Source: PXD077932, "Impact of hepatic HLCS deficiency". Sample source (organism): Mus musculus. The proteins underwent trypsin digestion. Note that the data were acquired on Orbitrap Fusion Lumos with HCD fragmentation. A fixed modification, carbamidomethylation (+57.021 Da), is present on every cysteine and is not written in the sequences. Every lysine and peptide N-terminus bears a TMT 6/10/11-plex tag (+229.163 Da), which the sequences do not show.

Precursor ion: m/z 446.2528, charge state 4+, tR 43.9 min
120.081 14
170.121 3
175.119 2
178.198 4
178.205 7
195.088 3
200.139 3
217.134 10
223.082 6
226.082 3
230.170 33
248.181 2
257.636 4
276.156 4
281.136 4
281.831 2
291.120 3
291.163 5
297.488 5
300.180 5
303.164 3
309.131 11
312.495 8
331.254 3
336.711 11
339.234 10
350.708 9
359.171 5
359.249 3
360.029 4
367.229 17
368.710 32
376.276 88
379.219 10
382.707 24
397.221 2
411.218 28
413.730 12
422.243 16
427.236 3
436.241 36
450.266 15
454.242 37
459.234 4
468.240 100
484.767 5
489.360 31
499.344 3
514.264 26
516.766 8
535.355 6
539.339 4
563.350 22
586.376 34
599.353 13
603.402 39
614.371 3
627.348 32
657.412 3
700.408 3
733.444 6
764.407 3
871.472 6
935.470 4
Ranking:
1. HM[+15.9949]IHGNPFNLK	very high
Modified residues: oxidation on M2
Chemical formula: C75[13C]8H130N20[15N]2O19S
Calculated monoisotopic mass: 1780.9812 Da
Intensity explained: 68%
Observed mass: 1780.982 Da
Cleavage: one end was not made by the enzyme
Order taken from the database: none
Peaks accounted for:
  468.24 b6++
  376.28 y1
  603.40 y3
  586.38 y3-NH3
  230.17 intact tag
  627.35 b3
  489.36 y2
  411.22 b5++
  514.26 b2
  382.71 b4++
  563.35 b3-CH4SO
  367.23 b1
  450.27 b2-CH4SO
  120.08 imm(F)
  599.35 a3
  309.13 int(HGN)
  339.23 a1
  516.77 b7++
  312.50 b6+++
  871.47 b6-CH4SO
  733.44 y4-NH3
  359.17 int(NPF)
  257.64 b2++
  459.23 b6-H2O++
  935.47 b6
  359.25 y1-NH3
  700.41 b4-CH4SO
  195.09 int(HG)
  764.41 b4